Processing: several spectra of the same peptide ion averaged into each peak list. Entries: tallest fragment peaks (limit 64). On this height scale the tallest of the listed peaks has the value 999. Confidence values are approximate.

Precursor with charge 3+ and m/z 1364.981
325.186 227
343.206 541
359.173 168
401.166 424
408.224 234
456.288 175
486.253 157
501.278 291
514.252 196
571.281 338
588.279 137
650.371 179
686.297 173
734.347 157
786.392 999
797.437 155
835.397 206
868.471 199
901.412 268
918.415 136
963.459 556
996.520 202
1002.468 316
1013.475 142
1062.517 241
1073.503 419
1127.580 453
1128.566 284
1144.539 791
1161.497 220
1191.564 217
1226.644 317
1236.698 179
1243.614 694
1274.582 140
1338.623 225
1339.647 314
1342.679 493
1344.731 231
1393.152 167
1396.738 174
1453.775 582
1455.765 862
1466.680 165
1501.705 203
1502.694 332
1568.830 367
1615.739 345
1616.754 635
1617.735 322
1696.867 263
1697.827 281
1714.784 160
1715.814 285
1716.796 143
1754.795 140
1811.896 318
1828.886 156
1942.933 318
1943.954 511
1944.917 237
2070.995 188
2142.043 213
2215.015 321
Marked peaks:
mz,ion
325.186,b4-18
343.206,b4
359.173,int VMQ
456.288,b5
650.371,y6
797.437,y7
868.471,y8
996.520,y9
1073.503,b10-18
1127.580,y10
1128.566,y10 M+1
1144.539,b11-18
1226.644,y11
1396.738,y13
1453.775,y14
1501.705,y28^2
1754.795,y32^2
Top hit: ALASIEDFN[+0.9840]EAFGTHFSDEEVDTIGGLVMQAFGHLPAR 0.90
Intensity explained: 27%; Organism: Escherichia coli; Residues the ladder does not order: A1-S4, D7-E10, A11-I24, G26-L27, G33-R38

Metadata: Species: Escherichia coli. Fragmentation: HCD.